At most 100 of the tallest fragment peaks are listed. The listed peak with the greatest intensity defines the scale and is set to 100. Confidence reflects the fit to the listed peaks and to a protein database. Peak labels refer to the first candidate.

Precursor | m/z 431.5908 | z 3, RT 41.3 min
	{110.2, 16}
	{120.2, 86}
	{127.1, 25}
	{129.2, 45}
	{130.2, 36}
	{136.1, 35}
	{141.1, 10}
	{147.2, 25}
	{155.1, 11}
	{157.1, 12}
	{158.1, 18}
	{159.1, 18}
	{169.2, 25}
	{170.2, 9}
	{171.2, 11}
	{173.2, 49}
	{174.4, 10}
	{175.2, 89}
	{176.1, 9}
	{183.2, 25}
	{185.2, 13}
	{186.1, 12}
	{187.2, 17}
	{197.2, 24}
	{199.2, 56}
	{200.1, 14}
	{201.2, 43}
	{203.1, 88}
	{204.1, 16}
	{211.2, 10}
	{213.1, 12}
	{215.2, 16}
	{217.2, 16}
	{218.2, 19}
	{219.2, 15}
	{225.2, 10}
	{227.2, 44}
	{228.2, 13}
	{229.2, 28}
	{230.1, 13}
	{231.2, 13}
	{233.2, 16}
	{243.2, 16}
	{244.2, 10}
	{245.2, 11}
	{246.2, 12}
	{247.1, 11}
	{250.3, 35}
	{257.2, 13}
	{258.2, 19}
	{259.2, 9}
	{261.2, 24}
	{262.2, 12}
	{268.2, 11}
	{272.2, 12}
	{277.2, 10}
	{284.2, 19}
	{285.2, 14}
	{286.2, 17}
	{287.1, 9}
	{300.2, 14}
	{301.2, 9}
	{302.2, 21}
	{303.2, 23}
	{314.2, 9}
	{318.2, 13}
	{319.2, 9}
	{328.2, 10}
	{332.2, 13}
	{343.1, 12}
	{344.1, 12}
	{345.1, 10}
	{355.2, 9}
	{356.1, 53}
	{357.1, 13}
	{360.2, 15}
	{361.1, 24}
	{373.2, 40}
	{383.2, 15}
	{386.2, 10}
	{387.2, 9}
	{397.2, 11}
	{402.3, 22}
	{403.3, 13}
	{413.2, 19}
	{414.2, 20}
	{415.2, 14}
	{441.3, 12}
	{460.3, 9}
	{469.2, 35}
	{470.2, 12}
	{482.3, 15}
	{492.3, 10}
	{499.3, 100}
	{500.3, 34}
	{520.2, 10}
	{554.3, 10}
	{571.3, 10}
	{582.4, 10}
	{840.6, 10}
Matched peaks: y_1+ +R 175.2, y_2+ +Q 303.2, y_3+ +V 402.3, y_4+ +P 499.3, y_4++ 250.3, y_6++ +LV 356.1, y_7+ +E 840.6, b_2+ +LI 227.2, b_5+ +PEE 582.4, a_2+ 199.2, y_4+ M+1 500.3
Potential peptides:
1) LIPEELVPVQR (confident)
Precursor mass error: +0.5 ppm | Intensity explained: 23% | Bonds covered: 7 of 10 | Taxon: Escherichia coli | Stretches of unproven order: P3-E4, L6-V7

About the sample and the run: The analysed material came from Escherichia coli. Experimental condition: material: cell pellet; medium: Mueller-Hinton II broth; time: overnight culture. Digestion of the proteins employed trypsin. Fragment spectra were generated by HCD and measured on Orbitrap Fusion Lumos. MS2 resolution: low (0.5 m/z tolerance).